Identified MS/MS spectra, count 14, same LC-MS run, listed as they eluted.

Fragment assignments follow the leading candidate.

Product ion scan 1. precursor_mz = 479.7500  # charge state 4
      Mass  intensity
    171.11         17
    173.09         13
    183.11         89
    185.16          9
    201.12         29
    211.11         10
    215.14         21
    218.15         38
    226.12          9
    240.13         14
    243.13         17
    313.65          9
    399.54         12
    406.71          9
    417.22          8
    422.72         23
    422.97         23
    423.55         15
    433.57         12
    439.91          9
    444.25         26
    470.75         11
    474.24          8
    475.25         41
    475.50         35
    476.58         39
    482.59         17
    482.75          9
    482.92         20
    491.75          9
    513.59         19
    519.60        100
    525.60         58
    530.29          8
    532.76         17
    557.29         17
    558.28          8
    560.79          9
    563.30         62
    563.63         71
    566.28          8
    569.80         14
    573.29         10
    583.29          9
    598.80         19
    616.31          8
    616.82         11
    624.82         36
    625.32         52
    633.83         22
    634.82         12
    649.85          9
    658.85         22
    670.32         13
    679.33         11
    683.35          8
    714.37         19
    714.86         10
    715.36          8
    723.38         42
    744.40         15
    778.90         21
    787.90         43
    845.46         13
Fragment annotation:
ion	m/z
y2	218.15
y4	444.25
y9^2+	530.29
y11^2+	658.85
y12^2+	723.38
y12^3+	482.59
y13^2+	787.90
y13^3+	525.60
y14^3+	563.30
y14^4+	422.72
y7-18^2+	406.71
y11-18^2+	649.85
y12-18^2+	714.37
y12-17^2+	714.86
y13-18^2+	778.90
b2-18	211.11
a2	201.12
precursor-18^4+	475.25
precursor-17^4+	475.50
y14^4+ isotope	422.97
y12^3+ isotope	482.92
y14^3+ isotope	563.63
Leading candidate: EVIEEEKTKEEKPEAK
Confidence: 0.90
Other contenders: none
Residues the ladder does not order: E1-V2, E6-K7, T8-K12, P13-E14, A15-K16

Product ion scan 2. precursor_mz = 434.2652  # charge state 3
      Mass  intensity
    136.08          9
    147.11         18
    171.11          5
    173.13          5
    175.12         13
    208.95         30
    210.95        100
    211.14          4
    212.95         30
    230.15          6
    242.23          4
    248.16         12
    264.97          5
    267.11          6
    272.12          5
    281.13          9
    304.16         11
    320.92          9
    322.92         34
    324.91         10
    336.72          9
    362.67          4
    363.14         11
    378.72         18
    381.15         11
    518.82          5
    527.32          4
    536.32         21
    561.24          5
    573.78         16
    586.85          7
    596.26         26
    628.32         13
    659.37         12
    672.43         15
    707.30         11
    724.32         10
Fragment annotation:
ion	m/z
y1	147.11
y2	248.16
y6	672.43
y6^2+	336.72
y10^2+	536.32
y11^2+	586.85
b2	230.15
b10^2+	527.32
Leading candidate: KTPSSKPTILTK
Confidence: 0.90
Other contenders: none
Residues the ladder does not order: P3-K6, P7-L10

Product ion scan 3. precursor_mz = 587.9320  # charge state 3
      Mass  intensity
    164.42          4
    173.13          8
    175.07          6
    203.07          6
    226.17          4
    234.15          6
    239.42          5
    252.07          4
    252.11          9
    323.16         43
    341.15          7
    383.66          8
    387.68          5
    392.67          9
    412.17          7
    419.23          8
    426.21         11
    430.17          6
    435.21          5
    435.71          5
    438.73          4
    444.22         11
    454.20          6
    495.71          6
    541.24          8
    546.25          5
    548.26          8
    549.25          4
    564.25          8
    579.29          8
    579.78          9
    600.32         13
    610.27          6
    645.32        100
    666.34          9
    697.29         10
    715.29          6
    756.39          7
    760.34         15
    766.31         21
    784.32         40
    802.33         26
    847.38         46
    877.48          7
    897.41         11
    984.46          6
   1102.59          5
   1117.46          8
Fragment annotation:
ion	m/z
y2	234.15
y4	419.23
y5	548.26
y6	645.32
y6^2+	323.16
y7	760.34
y8	847.38
b4	454.20
b5	541.24
b7	715.29
b8	802.33
b11	1117.46
b6-18	610.27
b7-18	697.29
b8-18	784.32
b8-18^2+	392.67
b9-18	897.41
a4	426.21
internal-SS	175.07
internal-SD	203.07
internal-PEN	341.15
Leading candidate: STQHSSSSLSDPENASK
Confidence: 0.99
Other contenders: none
Residues the ladder does not order: S1-H4, N14-A15, S16-K17

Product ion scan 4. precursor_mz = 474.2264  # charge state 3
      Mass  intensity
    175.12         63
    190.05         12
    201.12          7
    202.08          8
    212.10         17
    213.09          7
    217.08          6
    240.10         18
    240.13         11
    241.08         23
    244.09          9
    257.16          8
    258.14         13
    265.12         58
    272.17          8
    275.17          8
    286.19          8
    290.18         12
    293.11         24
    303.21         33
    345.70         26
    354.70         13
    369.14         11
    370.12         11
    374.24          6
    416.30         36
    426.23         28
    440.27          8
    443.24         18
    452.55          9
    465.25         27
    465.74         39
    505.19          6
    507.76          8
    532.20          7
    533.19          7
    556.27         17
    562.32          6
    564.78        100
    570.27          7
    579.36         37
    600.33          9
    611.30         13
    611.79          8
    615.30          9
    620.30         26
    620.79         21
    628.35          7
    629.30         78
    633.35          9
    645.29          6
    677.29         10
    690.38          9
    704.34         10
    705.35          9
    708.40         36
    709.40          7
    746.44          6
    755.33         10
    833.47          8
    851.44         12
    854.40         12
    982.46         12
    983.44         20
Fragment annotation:
ion	m/z
y2	275.17
y3	374.24
y5	600.33
y7^2+	443.24
y8^2+	507.76
y9^2+	564.78
y10^2+	629.30
b2	293.11
y2-18	257.16
y2-17	258.14
y9-17^2+	556.27
y10-18^2+	620.30
y10-17^2+	620.79
a2	265.12
Leading candidate: YENEERPEVQK
Confidence: 0.99
Other contenders: none
Residues the ladder does not order: E5-R6, P7-E8, Q10-K11

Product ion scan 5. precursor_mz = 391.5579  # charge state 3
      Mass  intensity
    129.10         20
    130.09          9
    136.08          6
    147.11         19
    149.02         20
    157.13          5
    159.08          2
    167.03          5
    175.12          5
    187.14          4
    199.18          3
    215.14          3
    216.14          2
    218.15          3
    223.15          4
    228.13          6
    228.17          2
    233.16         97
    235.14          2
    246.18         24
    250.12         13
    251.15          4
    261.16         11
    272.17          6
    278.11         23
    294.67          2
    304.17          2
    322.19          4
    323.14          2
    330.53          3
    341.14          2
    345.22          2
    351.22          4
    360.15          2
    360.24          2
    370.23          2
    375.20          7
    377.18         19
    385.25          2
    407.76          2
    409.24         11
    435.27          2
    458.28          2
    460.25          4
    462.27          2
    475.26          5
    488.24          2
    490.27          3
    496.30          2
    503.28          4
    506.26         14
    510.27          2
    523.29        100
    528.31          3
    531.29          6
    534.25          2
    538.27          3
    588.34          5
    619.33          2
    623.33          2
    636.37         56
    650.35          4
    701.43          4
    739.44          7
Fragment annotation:
ion	m/z
y1	147.11
y3	360.24
y4	475.26
y5	588.34
y5^2+	294.67
y6	701.43
y6^2+	351.22
y7^2+	407.76
y8^2+	458.28
y1-18	129.10
y1-17	130.09
b4-18	341.14
a2	159.08
Leading candidate: EGATILLDGRK
Confidence: 0.90
Other contenders: none
Residues the ladder does not order: E1-A3, G9-R10
Further peaks fit a co-eluting peptide: SKGAIAIADAVR [z=3] - y1 175.12, y3 345.22, y4 460.25, b6 528.31, y5 531.29

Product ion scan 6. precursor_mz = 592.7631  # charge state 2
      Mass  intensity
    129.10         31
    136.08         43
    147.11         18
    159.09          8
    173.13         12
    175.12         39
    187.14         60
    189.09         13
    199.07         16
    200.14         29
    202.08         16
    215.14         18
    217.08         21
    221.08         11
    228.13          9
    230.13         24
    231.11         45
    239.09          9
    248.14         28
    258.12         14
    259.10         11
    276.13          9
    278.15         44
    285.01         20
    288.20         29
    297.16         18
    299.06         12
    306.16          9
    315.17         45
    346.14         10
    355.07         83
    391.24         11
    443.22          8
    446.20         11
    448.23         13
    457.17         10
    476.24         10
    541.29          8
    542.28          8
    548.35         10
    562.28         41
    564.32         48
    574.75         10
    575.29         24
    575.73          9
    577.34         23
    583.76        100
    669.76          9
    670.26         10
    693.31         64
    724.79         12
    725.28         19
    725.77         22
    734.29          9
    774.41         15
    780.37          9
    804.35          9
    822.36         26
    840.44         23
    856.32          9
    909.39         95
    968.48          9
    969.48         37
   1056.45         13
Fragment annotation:
ion	m/z
y1	175.12
y2	288.20
y3	448.23
y4	562.28
y5	693.31
y6	822.36
y7	909.39
y8	1056.45
b2	276.13
y6-18	804.35
b2-18	258.12
b2-17	259.10
b3-17	346.14
a2	248.14
precursor-18^2+	583.76
Leading candidate: QFSEMNC(cam)LR
Confidence: 0.99
Other contenders: none
Residues the ladder does not order: none

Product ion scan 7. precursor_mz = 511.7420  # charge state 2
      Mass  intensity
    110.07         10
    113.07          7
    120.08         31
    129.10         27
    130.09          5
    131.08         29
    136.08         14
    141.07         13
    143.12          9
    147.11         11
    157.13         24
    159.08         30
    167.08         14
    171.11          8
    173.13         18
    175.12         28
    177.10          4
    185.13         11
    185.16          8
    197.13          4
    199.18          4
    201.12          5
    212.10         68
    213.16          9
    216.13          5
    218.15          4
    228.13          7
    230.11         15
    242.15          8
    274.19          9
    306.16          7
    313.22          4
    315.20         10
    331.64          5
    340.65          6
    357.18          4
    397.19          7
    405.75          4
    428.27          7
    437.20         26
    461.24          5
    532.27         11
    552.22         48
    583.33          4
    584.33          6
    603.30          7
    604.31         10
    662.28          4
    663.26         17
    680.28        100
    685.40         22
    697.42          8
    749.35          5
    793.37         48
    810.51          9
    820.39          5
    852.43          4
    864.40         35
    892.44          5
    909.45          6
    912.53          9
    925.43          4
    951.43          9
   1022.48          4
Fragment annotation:
ion	m/z
y1	175.12
y2	306.16
y3	437.20
y4	552.22
y5	680.28
y5^2+	340.65
y6	793.37
y6^2+	397.19
y7	864.40
y8	951.43
b2	159.08
b3	230.11
y5-17	663.26
y5-18^2+	331.64
b2-18	141.07
b3-18	212.10
a2	131.08
internal-AL-28	157.13
internal-AL	185.13
internal-LQ	242.15
internal-LQD	357.18
Leading candidate: ASALQDMMR
Confidence: 0.99
Other contenders: none
Residues the ladder does not order: none

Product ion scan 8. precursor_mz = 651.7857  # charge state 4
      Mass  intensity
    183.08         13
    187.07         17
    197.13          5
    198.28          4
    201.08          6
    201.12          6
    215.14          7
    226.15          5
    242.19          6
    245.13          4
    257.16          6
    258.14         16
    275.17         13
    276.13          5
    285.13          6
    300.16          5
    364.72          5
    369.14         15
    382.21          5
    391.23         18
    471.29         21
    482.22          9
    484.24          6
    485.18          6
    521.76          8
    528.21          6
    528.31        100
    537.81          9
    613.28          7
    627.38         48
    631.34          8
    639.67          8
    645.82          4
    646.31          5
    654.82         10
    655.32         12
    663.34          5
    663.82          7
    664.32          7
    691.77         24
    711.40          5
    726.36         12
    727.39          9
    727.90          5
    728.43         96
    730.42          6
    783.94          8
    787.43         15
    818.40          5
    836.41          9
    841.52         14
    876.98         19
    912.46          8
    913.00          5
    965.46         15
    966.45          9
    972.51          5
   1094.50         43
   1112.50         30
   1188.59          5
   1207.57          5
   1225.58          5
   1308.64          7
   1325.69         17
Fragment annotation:
ion	m/z
y2	275.17
y5	631.34
y6	730.42
y7	787.43
y9	972.51
b2	285.13
b5	528.21
b12^2+	691.77
y2-18	257.16
y2-17	258.14
y10-17^2+	521.76
Leading candidate: HFGADYKDMDSDYSGQGVDQLQK
Confidence: 0.90
Other contenders: none
Residues the ladder does not order: H1-F2, G3-D5, Y6-D12, Y13-S14, G15-Q16, D19-L21, Q22-K23
Further peaks fit a co-eluting peptide: EAGELKPEEEITVGPVQK [z=3] - b2 201.08, y4 471.29, y5 528.31, y6 627.38, y7 728.43, b10 1112.50, y12 1325.69

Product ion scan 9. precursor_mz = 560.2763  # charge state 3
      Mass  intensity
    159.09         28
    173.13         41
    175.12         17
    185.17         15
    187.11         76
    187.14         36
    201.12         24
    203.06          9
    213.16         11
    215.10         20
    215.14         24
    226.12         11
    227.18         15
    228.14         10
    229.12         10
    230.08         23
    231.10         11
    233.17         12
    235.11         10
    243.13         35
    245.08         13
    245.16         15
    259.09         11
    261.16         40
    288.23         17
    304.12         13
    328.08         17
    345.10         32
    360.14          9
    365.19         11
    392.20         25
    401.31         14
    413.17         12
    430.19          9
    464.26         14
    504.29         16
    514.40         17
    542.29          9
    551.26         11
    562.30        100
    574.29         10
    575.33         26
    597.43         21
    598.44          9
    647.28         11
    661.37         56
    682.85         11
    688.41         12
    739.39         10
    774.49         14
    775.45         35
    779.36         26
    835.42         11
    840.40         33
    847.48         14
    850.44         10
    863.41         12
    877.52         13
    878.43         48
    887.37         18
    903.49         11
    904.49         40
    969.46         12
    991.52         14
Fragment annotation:
ion	m/z
y2	261.16
y3	392.20
y5	562.30
y6	661.37
y8	903.49
b2	203.06
b3	304.12
b6	647.28
b8-18	887.37
internal-TEE	360.14
Leading candidate: SDTITEEELVGLMNK
Confidence: 0.99
Other contenders: none
Residues the ladder does not order: S1-D2, I4-E6, E8-L9, G11-L12, N14-K15

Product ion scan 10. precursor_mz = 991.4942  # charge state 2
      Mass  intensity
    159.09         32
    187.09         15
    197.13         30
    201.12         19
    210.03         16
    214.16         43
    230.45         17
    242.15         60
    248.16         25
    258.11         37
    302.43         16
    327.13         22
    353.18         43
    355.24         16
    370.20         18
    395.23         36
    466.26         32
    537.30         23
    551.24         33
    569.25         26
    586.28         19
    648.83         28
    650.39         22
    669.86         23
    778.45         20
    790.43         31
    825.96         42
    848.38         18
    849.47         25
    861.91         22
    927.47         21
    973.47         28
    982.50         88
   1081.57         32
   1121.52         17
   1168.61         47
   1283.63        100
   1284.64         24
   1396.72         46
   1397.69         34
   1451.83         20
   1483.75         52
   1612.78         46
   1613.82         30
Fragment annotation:
ion	m/z
y2	248.16
y3	395.23
y4	466.26
y5	537.30
y6	650.39
y7	778.45
y8	849.47
y10	1081.57
y11	1168.61
y12	1283.63
y13	1396.72
y14	1483.75
y15	1612.78
y17^2+	927.47
b2	242.15
b3	370.20
b5	586.28
y16-18^2+	861.91
b3-17	353.18
b5-17	569.25
a2	214.16
precursor-18^2+	982.50
internal-SL	201.12
internal-QE	258.11
Leading candidate: QLQESLDSTMAQLAAFTK
Confidence: 0.99
Other contenders: none
Residues the ladder does not order: T9-M10, T17-K18

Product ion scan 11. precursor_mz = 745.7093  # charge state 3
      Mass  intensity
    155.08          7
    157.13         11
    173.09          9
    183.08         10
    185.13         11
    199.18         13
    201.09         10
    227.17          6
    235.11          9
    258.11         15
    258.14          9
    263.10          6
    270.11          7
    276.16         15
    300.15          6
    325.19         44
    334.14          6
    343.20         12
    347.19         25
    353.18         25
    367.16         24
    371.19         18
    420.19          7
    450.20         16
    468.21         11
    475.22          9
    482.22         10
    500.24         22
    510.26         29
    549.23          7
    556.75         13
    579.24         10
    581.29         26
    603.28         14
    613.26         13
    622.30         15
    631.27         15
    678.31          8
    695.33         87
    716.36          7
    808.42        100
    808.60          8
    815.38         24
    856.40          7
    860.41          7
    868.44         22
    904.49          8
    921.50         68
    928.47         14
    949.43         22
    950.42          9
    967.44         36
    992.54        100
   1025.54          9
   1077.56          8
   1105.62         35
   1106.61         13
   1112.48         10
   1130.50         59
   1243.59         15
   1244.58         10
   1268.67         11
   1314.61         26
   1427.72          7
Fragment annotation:
ion	m/z
y2	276.16
y3	347.19
y4	510.26
y5	581.29
y6	695.33
y7	808.42
y8	921.50
y9	992.54
y10	1105.62
y16^2+	868.44
b2	201.09
b3	258.11
b4	371.19
b5	500.24
b10	967.44
b11	1130.50
b12	1243.59
b13	1314.61
b14	1427.72
y2-18	258.14
y6-17	678.31
y8-17	904.49
b2-18	183.08
b4-18	353.18
b5-18	482.22
b10-18	949.43
b11-18	1112.48
a2	173.09
a4	343.20
internal-PG	155.08
internal-LA-28	157.13
internal-LA	185.13
internal-LL-28	199.18
internal-LL	227.17
internal-AY	235.11
internal-GPD	270.11
internal-GIE	300.15
internal-PGPD	367.16
internal-NAYA	420.19
internal-PGPDT	468.21
internal-PGPDTY	631.27
Leading candidate: EAGIEPGPDTYLALLNAYAEK
Confidence: 0.99
Other contenders: none
Residues the ladder does not order: E1-A2, P6-T10, E20-K21

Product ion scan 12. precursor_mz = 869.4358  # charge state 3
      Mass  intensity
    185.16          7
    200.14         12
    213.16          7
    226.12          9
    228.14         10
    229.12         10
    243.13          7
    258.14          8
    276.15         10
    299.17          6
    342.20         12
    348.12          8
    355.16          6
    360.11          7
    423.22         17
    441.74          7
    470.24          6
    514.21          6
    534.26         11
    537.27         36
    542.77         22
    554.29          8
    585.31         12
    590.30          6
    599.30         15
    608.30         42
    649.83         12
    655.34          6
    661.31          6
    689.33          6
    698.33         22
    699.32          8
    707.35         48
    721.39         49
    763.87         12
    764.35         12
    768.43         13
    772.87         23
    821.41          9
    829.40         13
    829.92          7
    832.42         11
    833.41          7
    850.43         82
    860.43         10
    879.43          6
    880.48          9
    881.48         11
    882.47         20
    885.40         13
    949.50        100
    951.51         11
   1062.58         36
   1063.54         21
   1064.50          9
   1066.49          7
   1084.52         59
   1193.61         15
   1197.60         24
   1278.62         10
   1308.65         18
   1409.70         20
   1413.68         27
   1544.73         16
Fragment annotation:
ion	m/z
y2	276.15
y3	423.22
y4	537.27
y5	608.30
y6	721.39
y7	850.43
y8	949.50
y9	1062.58
y10	1193.61
y11	1308.65
y12	1409.70
b2	200.14
b5	554.29
b6	655.34
b7	768.43
b8	882.47
b8^2+	441.74
b10	1084.52
b10^2+	542.77
b11	1197.60
b11^2+	599.30
b12^2+	649.83
b13	1413.68
b13^2+	707.35
b14	1544.73
b14^2+	772.87
b15^2+	829.40
y2-18	258.14
y5-18	590.30
y7-18	832.42
y7-17	833.41
b10-17^2+	534.26
b13-18^2+	698.33
b14-18^2+	763.87
b14-17^2+	764.35
internal-LV-28	185.16
internal-LV	213.16
internal-PQ	226.12
internal-LN	228.14
internal-DI	229.12
internal-EL	243.13
internal-LAN	299.17
internal-LVE	342.20
internal-TDM	348.12
Leading candidate: KAPQETLNSDITDMLVELANFEK
Confidence: 0.99
Other contenders: none
Residues the ladder does not order: K1-A2, P3-E5, S9-D10, E22-K23

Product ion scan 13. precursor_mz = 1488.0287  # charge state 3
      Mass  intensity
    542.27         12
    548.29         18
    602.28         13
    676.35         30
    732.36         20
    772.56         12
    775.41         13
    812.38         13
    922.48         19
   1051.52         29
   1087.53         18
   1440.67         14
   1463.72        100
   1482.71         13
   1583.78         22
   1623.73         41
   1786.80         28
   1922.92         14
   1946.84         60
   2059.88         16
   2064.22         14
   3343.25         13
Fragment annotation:
ion	m/z
y4	548.29
y5	676.35
y6	775.41
y7	922.48
y8	1051.52
y12	1463.72
y12^2+	732.36
y13	1623.73
y13^2+	812.38
y14	1786.80
y15	1946.84
b10	1087.53
b14	1482.71
b15	1583.78
internal-PEIFD	602.28
Leading candidate: ELEGITTLDDPLGQTPEIFDAFIC(cam)YC(cam)PSDIEFVQEMIR
Confidence: 0.90
Other contenders: none
Residues the ladder does not order: E1-D10, P11-Q14, P16-I23, P27-I30, E35-R38

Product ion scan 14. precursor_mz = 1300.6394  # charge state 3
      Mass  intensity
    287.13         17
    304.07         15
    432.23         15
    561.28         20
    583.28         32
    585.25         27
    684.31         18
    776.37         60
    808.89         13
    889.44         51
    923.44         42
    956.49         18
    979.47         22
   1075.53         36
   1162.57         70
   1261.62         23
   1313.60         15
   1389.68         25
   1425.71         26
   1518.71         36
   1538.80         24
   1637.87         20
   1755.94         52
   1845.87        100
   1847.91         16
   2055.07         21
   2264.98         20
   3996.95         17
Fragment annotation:
ion	m/z
y3	432.23
y4	561.28
y6	776.37
y7	889.44
y8	1075.53
y9	1162.57
y10	1261.62
y11	1389.68
y12	1518.71
y15	1845.87
y15^2+	923.44
b6	583.28
b10	979.47
b13	1425.71
b14	1538.80
b15	1637.87
internal-TGQ	287.13
internal-PTEEQ	585.25
internal-PTEEQV	684.31
Leading candidate: GGEEPLPEGLFWLLVTGQMPTEEQVSWLSQEWAR
Confidence: 0.90
Other contenders: none
Residues the ladder does not order: G1-L6, P7-L10, F11-L13, T16-M19, P20-E22, S29-Q30, W32-R34

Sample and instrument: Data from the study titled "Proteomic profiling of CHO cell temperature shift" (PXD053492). The sample analysed here came from Cricetulus griseus. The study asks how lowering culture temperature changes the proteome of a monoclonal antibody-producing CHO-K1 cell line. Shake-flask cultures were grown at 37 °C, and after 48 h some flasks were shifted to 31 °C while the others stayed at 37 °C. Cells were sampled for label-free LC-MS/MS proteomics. Sample details: strain: CHO-K1 (monoclonal antibody producing); material: cells; medium: SFM-II; treatment: temperature shift to 31 °C. Digest: trypsin. Note that the data were acquired on Orbitrap Eclipse with HCD fragmentation.